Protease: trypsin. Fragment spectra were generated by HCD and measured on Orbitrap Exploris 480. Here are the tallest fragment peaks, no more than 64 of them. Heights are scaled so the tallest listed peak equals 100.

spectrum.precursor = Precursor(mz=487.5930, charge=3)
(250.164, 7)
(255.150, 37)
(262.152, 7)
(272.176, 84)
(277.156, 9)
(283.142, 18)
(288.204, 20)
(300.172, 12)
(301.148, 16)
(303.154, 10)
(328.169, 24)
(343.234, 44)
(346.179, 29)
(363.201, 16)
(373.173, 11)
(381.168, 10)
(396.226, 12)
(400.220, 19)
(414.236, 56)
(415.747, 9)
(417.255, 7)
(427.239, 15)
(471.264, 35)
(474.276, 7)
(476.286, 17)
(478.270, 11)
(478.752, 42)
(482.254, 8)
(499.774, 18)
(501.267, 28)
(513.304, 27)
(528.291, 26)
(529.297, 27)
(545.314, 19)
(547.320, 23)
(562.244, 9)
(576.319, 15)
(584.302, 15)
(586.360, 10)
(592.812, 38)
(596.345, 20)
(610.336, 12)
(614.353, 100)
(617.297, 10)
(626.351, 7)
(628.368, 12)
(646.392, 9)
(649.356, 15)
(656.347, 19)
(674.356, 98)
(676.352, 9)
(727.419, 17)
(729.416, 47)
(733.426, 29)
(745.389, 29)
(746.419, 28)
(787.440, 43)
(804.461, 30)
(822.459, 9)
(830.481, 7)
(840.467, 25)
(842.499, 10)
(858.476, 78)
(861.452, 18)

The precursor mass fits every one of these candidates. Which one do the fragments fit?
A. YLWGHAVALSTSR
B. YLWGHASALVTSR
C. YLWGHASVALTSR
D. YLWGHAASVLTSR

Option C. Compare the matched b and y ions: 9 for A, 10 for B, 12 for C and 10 for D.

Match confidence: firm
Marked peaks: 262.152 y2, 363.201 y3, 476.286 y4, 547.320 y5, 646.392 y6, 733.426 y7, 804.461 y8, 471.264 y9++, 499.774 y10++, 592.812 y11++, 649.356 y12++, 277.156 b2, 787.440 y8-NH3, 584.302 y11-NH3++, 381.168 int WGH